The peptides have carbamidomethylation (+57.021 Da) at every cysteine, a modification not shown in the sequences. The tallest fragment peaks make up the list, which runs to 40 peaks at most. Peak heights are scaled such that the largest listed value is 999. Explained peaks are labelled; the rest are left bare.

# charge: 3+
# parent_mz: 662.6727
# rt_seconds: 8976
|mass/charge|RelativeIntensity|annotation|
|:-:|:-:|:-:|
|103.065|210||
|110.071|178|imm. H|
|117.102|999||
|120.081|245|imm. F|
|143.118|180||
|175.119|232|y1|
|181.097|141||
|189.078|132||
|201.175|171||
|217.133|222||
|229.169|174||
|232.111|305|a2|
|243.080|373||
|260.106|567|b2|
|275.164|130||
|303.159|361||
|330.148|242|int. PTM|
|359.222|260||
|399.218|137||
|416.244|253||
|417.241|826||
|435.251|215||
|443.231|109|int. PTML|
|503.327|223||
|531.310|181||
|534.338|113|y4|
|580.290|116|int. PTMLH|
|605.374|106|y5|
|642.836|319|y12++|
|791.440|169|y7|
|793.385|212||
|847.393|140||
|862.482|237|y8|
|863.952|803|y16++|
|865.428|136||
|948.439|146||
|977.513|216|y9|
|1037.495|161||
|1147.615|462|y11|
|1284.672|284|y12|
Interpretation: VCPTMLHGLDAGEAFIVR
Est. probability: 99%
Error: +5.0 ppm
Explained intensity: 44%
Backbone bonds with an ion: 9 of 17
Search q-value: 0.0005
Protein's organism: Physcomitrium patens
Neutral mass: 1984.996 Da
Stretches of unproven order: V1-C2, P3-L6, G8-L9, G12-E13, F15-V17

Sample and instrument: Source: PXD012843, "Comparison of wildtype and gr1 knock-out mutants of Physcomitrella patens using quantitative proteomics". Origin (species): Physcomitrium patens. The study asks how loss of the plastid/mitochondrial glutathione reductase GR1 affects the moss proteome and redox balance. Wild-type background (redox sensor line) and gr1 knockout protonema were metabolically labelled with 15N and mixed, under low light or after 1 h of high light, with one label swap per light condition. Conditions of this sample: material: protonema; treatment: high light; time: 1 h; mixed genotypes: wild type background (plastid roGFP2 sensor line) and gr1 knockout. Proteins were cut into peptides with trypsin. For these measurements the instrument was Q Exactive and fragmentation was done by HCD.